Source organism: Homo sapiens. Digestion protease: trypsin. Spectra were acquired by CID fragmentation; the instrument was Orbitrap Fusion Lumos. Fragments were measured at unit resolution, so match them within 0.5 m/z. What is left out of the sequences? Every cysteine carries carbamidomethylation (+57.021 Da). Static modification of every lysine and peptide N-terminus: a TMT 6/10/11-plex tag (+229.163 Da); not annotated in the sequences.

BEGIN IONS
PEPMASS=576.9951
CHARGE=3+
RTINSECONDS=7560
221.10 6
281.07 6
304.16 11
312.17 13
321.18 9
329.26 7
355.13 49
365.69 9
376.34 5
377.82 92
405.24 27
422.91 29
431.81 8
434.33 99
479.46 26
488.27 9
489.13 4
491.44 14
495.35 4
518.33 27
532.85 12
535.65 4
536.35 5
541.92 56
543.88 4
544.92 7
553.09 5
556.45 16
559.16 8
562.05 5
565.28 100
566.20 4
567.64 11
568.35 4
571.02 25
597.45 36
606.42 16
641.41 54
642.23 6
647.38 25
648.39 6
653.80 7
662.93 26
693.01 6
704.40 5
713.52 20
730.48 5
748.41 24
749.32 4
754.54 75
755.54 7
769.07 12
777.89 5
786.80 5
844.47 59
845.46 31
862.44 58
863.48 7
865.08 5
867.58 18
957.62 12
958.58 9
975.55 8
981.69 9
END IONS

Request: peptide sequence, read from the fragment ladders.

Taking the precursor at m/z 576.9951 with its charge of 3+, we get a neutral mass of 1727.963 Da.

From the C-terminus, the y series, with water plus one proton (19.018) as its origin:
y2 304.16: +285.14 = perhaps E + R, or V + W (order unknown)
y3 405.24: +101.08 = T
y4 518.33: +113.09 = L/I
y5 647.38: +129.05 = E
y6 748.41: +101.03 = T
y7 862.44: +114.03 = N
y8 975.55: +113.11 = L/I
The last y ion falls 753.42 short of MH+, which corresponds to a gap of unknown composition

b series (read from the N-terminus; start 1.007, a proton):
b1 329.26: +328.25 = V with the terminal +229.16
b(n) 641.41: +312.15 = a mass that would fit R + R
b(n) 754.54: +113.13 = L/I
b(n) 867.58: +113.04 = L/I
b(n) 981.69: +114.11 = N

Sequence with mass gaps: V<312.15>LLNTELT<285.14>. Leu and Ile weigh the same, so both are written L.

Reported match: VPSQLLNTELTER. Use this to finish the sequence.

312.15 = PSQ (calculated 312.143)
285.14 = ER (calculated 285.144)
Calculated mass 1727.962 Da; observed 1727.963 Da.

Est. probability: 99%
Fragment matches: [(304.16, "y2"), (321.18, "b4(2+)"), (329.26, "b1"), (365.69, "y6-H2O(2+)"), (377.82, "b5(2+)"), (405.24, "y3"), (422.91, "y7-H2O(2+)"), (431.81, "y7(2+)"), (434.33, "b6(2+)"), (479.46, "y8-H2O(2+)"), (488.27, "y8(2+)"), (491.44, "b7(2+)"), (495.35, "b3-H2O"), (518.33, "y4"), (532.85, "b8-H2O(2+)"), (541.92, "b8(2+)"), (544.92, "y9(2+)"), (571.02, "precursor-H2O(3+)"), (597.45, "b9-H2O(2+)"), (606.42, "b9(2+)"), (641.41, "b4"), (642.23, "b4 isotope"), (647.38, "y5"), (648.39, "y5 isotope"), (662.93, "b10(2+)"), (704.40, "b11-H2O(2+)"), (713.52, "b11(2+)"), (748.41, "y6"), (749.32, "y6 isotope"), (754.54, "b5"), (755.54, "b5 isotope"), (769.07, "b12-H2O(2+)"), (777.89, "b12(2+)"), (862.44, "y7"), (863.48, "y7 isotope"), (867.58, "b6"), (975.55, "y8"), (981.69, "b7")]